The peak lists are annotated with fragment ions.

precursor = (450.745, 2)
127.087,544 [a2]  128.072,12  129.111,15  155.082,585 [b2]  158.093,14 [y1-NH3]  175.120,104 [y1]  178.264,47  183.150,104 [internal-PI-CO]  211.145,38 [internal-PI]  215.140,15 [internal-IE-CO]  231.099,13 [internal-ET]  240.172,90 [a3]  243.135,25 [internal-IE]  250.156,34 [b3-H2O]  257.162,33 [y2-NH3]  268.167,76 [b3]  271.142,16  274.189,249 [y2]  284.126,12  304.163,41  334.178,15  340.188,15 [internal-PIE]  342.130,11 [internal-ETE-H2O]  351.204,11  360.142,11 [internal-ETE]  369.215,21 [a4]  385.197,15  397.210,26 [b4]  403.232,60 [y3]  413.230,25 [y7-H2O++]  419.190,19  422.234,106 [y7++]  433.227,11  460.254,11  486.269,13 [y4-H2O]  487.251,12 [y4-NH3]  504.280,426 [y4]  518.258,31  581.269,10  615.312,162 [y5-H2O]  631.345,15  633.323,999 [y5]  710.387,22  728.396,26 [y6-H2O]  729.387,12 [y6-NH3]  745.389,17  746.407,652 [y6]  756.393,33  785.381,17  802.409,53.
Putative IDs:
  GPIETEVR (99%)
Chemical formula: C38H65N11O14; Monoisotopic mass: 899.4712 Da; Explained intensity: 91%; Cleavages seen: 7 of 7; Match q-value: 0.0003; Source protein: Protein HflK (hflK, Q2K6H0); Taxon: Rhizobium etli

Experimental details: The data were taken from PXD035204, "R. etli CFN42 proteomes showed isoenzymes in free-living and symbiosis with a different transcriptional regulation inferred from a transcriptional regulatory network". Derived from Rhizobium etli CFN 42. Experimental condition: strain: CFN42; material: bacteroids from root nodules; setting: symbiosis with Phaseolus vulgaris; time: 18 days post-inoculation. The sample was digested using trypsin. Run on LTQ, fragmented with HCD.